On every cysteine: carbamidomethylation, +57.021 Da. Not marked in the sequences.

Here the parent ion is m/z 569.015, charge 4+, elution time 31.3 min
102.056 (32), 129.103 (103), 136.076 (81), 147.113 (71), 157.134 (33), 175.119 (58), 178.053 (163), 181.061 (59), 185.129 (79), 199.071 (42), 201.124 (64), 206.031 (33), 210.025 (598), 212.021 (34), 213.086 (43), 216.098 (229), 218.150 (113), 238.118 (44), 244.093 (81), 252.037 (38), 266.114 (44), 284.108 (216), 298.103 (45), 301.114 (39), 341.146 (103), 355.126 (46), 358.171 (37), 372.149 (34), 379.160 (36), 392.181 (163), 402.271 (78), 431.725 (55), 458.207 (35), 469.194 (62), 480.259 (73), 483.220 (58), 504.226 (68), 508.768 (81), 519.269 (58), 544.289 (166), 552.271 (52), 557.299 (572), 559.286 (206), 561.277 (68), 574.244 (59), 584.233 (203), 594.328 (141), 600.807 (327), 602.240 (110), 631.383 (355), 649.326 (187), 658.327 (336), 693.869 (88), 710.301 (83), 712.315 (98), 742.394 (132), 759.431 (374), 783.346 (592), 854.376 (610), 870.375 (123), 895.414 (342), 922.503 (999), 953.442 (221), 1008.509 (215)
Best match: ETAGQDLNEDSPGPHDHAAIAK
Conf.: probable
Also possible: none close
Modifications: none | Chemical formula: C94H145N29O37 | Calculated mass: 2272.0356 Da | Matched intensity: 27% | Observed mass: 2272.031 Da | Order taken from the database: E1-D6, L7-E9, H15-A18, A19-I20
Peak identities: [(557.299, "y11(2+)"), (658.327, "y13(2+)"), (600.807, "y12(2+)"), (584.233, "b6-18"), (649.326, "y13-18(2+)"), (218.150, "y2"), (602.240, "b6"), (129.103, "y1-18"), (341.146, "b4-18"), (508.768, "y10(2+)"), (402.271, "y4"), (480.259, "y9(2+)"), (147.113, "y1"), (201.124, "y2-17"), (574.244, "a6"), (431.725, "y8(2+)"), (213.086, "b2-18"), (301.114, "internal GQD"), (358.171, "internal TAGQ"), (372.149, "internal AGQD"), (102.056, "a1")]
Another precursor seems to contribute: SQYQAASAAIK, charge 2, m/z 569.30; its peaks: b2 216.098, b3 379.160, y7 631.383, y8 759.431, y9 922.503

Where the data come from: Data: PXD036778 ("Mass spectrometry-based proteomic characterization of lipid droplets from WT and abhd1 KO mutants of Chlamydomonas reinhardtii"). Organism(s): Chlamydomonas reinhardtii. Experimental condition: material: isolated lipid droplets; treatment: nitrogen starvation; genotype: abhd1-1 knockout. Enzymatic digestion was performed using trypsin. The data come from Q Exactive HF.